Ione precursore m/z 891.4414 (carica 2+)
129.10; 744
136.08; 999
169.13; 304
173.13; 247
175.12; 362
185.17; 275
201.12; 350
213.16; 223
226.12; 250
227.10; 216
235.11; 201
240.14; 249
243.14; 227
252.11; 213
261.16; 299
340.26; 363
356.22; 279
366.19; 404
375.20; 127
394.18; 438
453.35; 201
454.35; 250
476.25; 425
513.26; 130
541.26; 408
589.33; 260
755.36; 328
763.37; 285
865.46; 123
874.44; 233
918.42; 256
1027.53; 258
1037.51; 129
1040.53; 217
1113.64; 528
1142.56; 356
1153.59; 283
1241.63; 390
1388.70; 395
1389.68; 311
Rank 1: [Carbamyl]-VNHFVDYFQLTNNK
Assignment confidence: 80%
Could also be: other, probability 20%
Measured neutral mass: 1780.868 Da
Fragment assignments: y1-18 129.10; immonium Y 136.08; internal NH 252.11; y2 261.16; a3 366.19; y3 375.20; b3 394.18; y4 476.25; a4 513.26; b4 541.26; y5 589.33; b6 755.36; y12^2+ 763.37; b7 918.42; y8 1027.53; y9 1142.56; y10 1241.63; y11 1388.70; b11-18 1389.68

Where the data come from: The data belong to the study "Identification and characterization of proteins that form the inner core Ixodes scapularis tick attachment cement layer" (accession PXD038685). Species listed for the study: Ixodes scapularis and Oryctolagus cuniculus. Sample details: extract: urea protein extract, trypsin digest. The proteins were cleaved with trypsin. Instrument: Q Exactive HF.